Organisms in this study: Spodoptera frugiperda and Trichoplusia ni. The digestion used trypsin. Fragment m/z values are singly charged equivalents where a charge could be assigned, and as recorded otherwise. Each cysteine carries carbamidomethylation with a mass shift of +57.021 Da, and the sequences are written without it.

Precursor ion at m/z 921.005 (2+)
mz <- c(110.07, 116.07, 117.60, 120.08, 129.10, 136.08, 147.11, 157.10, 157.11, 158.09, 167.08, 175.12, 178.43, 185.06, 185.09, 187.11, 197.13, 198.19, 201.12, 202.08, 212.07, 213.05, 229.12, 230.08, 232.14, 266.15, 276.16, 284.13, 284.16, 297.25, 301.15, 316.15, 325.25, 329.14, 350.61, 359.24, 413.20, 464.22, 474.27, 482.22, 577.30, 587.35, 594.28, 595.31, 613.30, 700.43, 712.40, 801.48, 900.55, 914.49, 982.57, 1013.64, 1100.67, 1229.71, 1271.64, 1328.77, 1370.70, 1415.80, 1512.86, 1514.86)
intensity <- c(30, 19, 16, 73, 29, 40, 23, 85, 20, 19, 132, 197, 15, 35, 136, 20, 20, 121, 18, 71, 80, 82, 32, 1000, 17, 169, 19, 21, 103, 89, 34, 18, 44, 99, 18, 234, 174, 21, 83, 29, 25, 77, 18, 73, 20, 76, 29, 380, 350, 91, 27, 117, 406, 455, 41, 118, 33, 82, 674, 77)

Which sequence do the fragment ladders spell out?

With m/z 921.005 and charge 2+, the precursor has a neutral mass of 1839.995 Da.

Reading the y ions from the C-terminus, with water plus a proton (19.018) as the start:
y1 175.12: +156.10 = R
y3 359.24: +184.12 = possibly A + L/I
y4 474.27: +115.03 = D
y5 587.35: +113.08 = L/I
y6 700.43: +113.08 = L/I
y7 801.48: +101.05 = T
y8 900.55: +99.07 = V
y9 1013.64: +113.09 = L/I
y10 1100.67: +87.03 = S
y11 1229.71: +129.04 = E
y12 1328.77: +99.06 = V
y13 1415.80: +87.03 = S
y14 1512.86: +97.06 = P
Step from the last y ion to MH+: 328.14 = an unassigned stretch

b ions, from the N-terminus, starting at a proton (1.007):
b2 230.08: +229.07 = possibly D + N
b3 329.14: +99.06 = V

These singly charged ions give only part of the sequence: (229.07 Da)VPSVESLVTLLD(184.12 Da)R. L is written for L/I.

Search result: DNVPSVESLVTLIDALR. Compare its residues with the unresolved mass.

The gap of 229.07 is DN, calculated 229.070.
The gap of 184.12 is AL, calculated 184.121.
Peptide mass: 1839.994 Da (calculated).

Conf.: 99%
Assigned peaks:
157.10  int PS-28
157.11  y1-18
158.09  y1-17
167.08  int PS-18
175.12  y1
185.09  int PS
187.11  int SV
197.13  int VP
201.12  int SL
202.08  a2
212.07  b2-18
213.05  b2-17
229.12  int VE
230.08  b2
266.15  int VPS-18
284.16  int VPS
301.15  a3
316.15  int SVE
329.14  b3
359.24  y3
413.20  int PSVE
474.27  y4
587.35  y5
594.28  b6-18
700.43  y6
801.48  y7
900.55  y8
1013.64  y9
1100.67  y10
1229.71  y11
1328.77  y12
1415.80  y13
1512.86  y14